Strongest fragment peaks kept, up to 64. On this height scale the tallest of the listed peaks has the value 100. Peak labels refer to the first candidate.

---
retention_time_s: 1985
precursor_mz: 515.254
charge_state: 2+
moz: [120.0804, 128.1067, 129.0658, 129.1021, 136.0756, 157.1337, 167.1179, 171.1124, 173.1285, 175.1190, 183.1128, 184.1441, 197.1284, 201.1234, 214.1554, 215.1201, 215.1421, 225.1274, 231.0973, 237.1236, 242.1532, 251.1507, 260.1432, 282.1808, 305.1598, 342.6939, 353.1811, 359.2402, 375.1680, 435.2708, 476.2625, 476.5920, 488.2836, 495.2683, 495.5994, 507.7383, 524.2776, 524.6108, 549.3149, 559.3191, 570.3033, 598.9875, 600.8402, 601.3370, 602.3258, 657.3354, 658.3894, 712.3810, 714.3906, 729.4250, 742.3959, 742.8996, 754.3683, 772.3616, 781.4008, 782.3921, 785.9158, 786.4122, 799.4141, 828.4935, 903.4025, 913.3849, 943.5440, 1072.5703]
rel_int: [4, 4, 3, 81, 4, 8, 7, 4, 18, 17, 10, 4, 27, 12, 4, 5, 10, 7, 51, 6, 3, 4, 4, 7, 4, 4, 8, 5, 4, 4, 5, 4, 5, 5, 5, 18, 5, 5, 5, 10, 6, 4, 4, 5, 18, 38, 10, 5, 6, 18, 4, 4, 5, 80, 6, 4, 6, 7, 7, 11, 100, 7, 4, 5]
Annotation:
136.0756	Imm-Y
157.1337	a2
167.1179	b2-H2O
231.0973	y2
435.2708	b4
549.3149	b5
712.3810	b6
781.4008	b7-H2O
782.3921	b7-NH3
799.4141	b7
Proposed peptides: {"AILHNYSPD": "60%"}
Neutral mass: 1028.493 Da

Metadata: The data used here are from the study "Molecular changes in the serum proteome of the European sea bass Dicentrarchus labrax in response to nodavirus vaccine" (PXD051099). The analysed material came from Dicentrarchus labrax. Proteins were cut into peptides with trypsin. The peptides were measured on Orbitrap Exploris 480.